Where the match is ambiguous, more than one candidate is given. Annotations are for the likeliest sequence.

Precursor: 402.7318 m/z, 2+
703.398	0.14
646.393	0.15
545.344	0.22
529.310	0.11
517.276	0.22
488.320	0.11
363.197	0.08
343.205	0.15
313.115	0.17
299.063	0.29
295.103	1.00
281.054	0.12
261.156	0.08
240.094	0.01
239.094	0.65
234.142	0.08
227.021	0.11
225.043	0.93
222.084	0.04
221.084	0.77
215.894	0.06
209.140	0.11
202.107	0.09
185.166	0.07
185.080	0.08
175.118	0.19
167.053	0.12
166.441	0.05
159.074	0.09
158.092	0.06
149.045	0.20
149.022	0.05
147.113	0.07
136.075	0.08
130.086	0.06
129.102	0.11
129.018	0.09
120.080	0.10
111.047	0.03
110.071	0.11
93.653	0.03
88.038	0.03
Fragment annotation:
158.092  y1-NH3
159.074  b2
175.118  y1
343.205  y7-H2O(2+)
488.320  y4
545.344  y5
646.393  y6
703.398  y7
Ranked matches:
- TGTGSLLR (0.99)
Molecular formula: C33H61N11O12
Theoretical neutral mass: 803.4501 Da
Error: -1.3 ppm
Intensity explained: 15%
Cleavages seen: 5 of 7
Residues the ladder does not order: S5-L7

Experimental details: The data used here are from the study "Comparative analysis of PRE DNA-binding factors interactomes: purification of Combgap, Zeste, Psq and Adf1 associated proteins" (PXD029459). Taxon: Drosophila melanogaster. Sample details: strain: S2 cells; material: nuclear extract; extract: immunoprecipitation eluate. The peptides result from digestion with trypsin. Run on Orbitrap Fusion Lumos.